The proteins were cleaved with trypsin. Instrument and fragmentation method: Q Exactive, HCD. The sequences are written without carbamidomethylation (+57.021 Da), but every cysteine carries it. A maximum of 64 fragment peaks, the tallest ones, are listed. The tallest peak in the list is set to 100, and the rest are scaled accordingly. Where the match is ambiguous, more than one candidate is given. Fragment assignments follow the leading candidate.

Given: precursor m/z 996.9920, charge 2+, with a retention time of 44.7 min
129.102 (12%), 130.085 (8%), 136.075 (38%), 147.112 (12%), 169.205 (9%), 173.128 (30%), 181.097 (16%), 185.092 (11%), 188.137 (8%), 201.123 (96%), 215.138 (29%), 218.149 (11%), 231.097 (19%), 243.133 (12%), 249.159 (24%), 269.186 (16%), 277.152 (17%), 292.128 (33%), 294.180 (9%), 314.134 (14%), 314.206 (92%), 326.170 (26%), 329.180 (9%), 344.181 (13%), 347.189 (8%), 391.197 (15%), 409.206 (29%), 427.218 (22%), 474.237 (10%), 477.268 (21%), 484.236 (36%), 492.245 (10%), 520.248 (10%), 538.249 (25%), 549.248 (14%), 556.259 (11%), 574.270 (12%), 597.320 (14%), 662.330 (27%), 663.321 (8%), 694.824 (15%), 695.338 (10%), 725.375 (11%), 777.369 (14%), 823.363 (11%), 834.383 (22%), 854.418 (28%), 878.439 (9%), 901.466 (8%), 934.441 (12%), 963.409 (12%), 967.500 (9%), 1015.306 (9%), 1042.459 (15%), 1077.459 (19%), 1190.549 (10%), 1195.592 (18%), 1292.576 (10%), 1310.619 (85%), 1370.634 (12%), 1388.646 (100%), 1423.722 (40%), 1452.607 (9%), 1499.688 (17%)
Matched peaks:
147.112: y1 +K
218.149: y2 +A
347.189: y3 +E
549.248: y5 +SD
662.330: y6 +L
777.369: y7 +D
834.383: y8 +G
963.409: y9 +E
1077.459: y10 +N
1190.549: y11 +L
1388.646: y13 +PT
694.824: y13^2+
201.123: b2 +SL
314.206: b3 +I
477.268: b4 +Y
129.102: y1-18
130.085: y1-17
329.180: y3-18
1370.634: y13-18
1499.688: y14-17
173.128: a2
215.138: int TL
249.159: int IY-28
277.152: int IY
292.128: int YQ
136.075: imm Y
Proposed sequence: SLIYQPTLNEGDLSDEAK (prob. 0.99)
Chemical formula: C86H137N21O33; Calculated mass: 1991.9688 Da; Precursor error: +0.3 ppm; Intensity explained: 52%; Cleavages seen: 14 of 17; Observed mass: 1991.969 Da